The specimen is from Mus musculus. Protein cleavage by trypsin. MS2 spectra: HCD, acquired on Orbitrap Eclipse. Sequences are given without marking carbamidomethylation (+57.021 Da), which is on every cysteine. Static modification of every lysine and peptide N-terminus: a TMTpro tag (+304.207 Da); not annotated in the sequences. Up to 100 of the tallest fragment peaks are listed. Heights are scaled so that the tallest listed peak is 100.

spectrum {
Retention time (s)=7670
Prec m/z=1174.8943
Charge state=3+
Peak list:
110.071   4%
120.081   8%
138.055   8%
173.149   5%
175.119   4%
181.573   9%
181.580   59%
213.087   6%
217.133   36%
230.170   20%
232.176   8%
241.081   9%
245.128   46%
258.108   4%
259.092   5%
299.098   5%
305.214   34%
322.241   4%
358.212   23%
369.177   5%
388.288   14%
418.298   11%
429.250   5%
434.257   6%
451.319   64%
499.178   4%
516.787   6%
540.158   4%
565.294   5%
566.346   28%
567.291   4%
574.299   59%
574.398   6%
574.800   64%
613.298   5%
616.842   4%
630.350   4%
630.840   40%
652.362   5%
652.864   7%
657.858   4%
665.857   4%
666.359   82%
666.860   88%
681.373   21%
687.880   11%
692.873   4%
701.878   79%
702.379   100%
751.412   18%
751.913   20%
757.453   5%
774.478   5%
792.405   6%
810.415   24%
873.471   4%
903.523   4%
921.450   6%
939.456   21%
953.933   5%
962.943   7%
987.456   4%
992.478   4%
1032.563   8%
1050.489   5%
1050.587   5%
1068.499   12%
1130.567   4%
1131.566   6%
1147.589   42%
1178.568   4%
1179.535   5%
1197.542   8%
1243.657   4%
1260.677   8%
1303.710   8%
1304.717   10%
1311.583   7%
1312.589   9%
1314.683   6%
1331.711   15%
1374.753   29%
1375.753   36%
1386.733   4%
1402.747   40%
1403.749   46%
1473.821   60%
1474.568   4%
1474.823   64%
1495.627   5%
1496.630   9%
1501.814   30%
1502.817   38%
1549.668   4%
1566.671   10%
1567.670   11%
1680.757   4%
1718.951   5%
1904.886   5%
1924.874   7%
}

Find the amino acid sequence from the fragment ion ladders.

The uncharged mass of the precursor at m/z 1174.8943 (3+) is 3521.661 Da.

y series (read from the C-terminus; start 19.018, water plus a proton):
y1 451.319: +432.301 = K(+304.21)
y2 566.346: +115.027 = D
y3 681.373: +115.027 = D
y4 810.415: +129.042 = E
y5 939.456: +129.041 = E
y6 1068.499: +129.043 = E
y7 1197.542: +129.043 = E
y8 1311.583: +114.041 = N
From the final y ion to the full peptide (MH+): 2211.09 = unidentified residues

b series | from N-terminus | start H+ (1.007):
b1 418.298: +417.291 = L/I with the terminal +304.21
b2 574.398: +156.100 = R
b4 774.478: +200.080 = tentatively A + E, order unknown
b5 903.523: +129.045 = E
b6 1032.563: +129.040 = E
b7 1147.589: +115.026 = D
b8 1260.677: +113.088 = L/I
b9 1331.711: +71.034 = A
b10 1402.747: +71.036 = A
b11 1501.814: +99.067 = V

From b 1501.814, y 1311.583 and the neutral mass: 710.28 = unidentified residues

Result: LR<gap 200.080>EEDLAAV<gap 710.28>NEEEEDDK, incomplete where a mass is shown. L is written for L/I.

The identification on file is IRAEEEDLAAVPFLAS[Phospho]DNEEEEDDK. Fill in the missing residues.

200.080 Da is AE, whose residues add up to 200.080.
710.28 Da is PFLAS[Phospho]D, whose residues add up to 710.268.
The peptide's calculated mass is 3521.658 Da.

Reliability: high, 99%
What each peak is: 451.319 (y1), 566.346 (y2), 681.373 (y3), 810.415 (y4), 939.456 (y5), 1068.499 (y6), 1197.542 (y7), 1311.583 (y8), 418.298 (b1), 574.398 (b2), 774.478 (b4), 903.523 (b5), 1032.563 (b6), 516.787 (b6 2+), 1147.589 (b7), 574.299 (b7 2+), 1260.677 (b8), 630.840 (b8 2+), 1331.711 (b9), 666.359 (b9 2+), 1402.747 (b10), 701.878 (b10 2+), 1501.814 (b11), 751.412 (b11 2+), 873.471 (b13 2+), 792.405 (y4-H2O), 921.450 (y5-H2O), 1050.489 (y6-H2O), 1179.535 (y7-H2O), 1495.627 (y10-H3PO4), 1566.671 (y11-H3PO4), 757.453 (b4-NH3), 1130.567 (b7-NH3), 565.294 (b7-H2O 2+), 1243.657 (b8-NH3), 1314.683 (b9-NH3), 692.873 (b10-H2O 2+), 1303.710 (a9), 1374.753 (a10), 1473.821 (a11), 217.133 (int PF-CO), 241.081 (int EE-H2O), 245.128 (int PF), 259.092 (int EE), 358.212 (int PFL), 429.250 (int PFLA), 120.081 (imm(F)), 305.214 (whole tag), 574.800 (b7 2+ isotope), 666.860 (b9 2+ isotope), 702.379 (b10 2+ isotope), 751.913 (b11 2+ isotope), 1131.566 (b7-NH3 isotope), 1304.717 (a9 isotope), 1312.589 (y8 isotope), 1375.753 (a10 isotope), 1403.749 (b10 isotope), 1474.823 (a11 isotope), 1496.630 (y10-H3PO4 isotope), 1502.817 (b11 isotope), 1567.670 (y11-H3PO4 isotope)